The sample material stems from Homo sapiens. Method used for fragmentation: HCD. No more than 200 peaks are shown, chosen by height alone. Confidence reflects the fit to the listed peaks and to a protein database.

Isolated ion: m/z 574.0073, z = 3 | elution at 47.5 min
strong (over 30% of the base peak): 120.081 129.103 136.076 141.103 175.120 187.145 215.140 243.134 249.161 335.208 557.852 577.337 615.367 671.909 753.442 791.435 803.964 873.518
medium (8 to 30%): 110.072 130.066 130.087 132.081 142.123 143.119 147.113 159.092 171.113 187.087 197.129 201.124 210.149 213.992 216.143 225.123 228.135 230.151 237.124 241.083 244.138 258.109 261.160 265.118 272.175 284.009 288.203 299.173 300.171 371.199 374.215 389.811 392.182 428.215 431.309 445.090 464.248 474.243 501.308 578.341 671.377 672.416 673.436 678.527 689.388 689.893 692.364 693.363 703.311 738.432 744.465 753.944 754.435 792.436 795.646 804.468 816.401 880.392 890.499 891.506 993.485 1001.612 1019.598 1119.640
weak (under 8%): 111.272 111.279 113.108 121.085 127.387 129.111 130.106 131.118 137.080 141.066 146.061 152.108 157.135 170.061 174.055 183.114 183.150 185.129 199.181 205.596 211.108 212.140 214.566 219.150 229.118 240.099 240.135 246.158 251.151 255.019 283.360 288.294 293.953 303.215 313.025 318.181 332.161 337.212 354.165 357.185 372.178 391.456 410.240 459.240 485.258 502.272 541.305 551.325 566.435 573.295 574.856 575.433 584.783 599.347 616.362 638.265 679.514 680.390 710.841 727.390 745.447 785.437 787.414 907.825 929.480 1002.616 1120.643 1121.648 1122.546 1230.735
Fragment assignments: y1 = 147.11 | y2 = 303.22 | y3 = 431.31 | y5 = 673.44 | y7 = 873.52 | y8 = 1001.61 | y8++ = 501.31 | y9++ = 557.85 | y10++ = 615.37 | y11++ = 671.91 | y12++ = 753.44 | y13++ = 803.96 | b2 = 215.14 | y1-H2O = 129.10 | y1-NH3 = 130.09 | b2-H2O = 197.13 | a2 = 187.15 | int. YID = 392.18 | immonium Y = 136.08 | immonium Y isotope = 137.08 | b2 isotope = 216.14 | y11++ isotope = 672.42 | y12++ isotope = 753.94 | y13++ isotope = 804.47 | y8 isotope = 1002.62
Peptide candidates:
1. ITYIDLKEALEKRK | 0.99
Mods: none
Molecular formula: C78H134N20O23
Theoretical neutral mass: 1718.9931 Da
Precursor error: +4.1 ppm
Matched intensity: 33%
Cleavages seen: 11 of 13
Species: Homo sapiens